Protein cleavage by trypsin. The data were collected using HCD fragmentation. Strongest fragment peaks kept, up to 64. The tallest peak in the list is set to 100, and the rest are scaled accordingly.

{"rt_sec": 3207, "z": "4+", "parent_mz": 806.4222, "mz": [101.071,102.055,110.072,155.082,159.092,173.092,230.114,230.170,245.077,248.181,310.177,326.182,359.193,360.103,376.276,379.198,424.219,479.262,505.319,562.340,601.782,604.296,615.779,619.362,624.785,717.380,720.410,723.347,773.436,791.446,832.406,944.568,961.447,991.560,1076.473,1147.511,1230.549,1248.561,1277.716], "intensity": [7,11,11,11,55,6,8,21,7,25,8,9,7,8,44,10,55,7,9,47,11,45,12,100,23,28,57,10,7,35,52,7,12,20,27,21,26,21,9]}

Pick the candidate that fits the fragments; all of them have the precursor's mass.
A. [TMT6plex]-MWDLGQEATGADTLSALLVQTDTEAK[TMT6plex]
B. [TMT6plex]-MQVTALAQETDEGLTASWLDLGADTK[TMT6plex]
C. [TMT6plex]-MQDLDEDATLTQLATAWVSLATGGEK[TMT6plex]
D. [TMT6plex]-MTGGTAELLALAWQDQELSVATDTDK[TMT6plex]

[TMT6plex]-MQDLDEDATLTQLATAWVSLATGGEK[TMT6plex], option C. Matching the b and y ions to the spectrum gives 2 for A, 2 for B, 14 for C and 1 for D.

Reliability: confident
Fragment ions: 376.276 -> y(1); 505.319 -> y(2); 562.340 -> y(3); 619.362 -> y(4); 720.410 -> y(5); 791.446 -> y(6); 991.560 -> y(8); 604.296 -> b(3); 717.380 -> b(4); 832.406 -> b(5); 961.447 -> b(6); 1076.473 -> b(7); 1147.511 -> b(8); 1248.561 -> b(9); 773.436 -> y(6)-H2O; 1230.549 -> b(9)-H2O; 155.082 -> int. AT-H2O; 173.092 -> int. AT; 230.114 -> int. TQ; 245.077 -> int. DE; 360.103 -> int. DED; 101.071 -> Imm-Q; 102.055 -> Imm-E; 159.092 -> Imm-W; 230.170 -> whole tag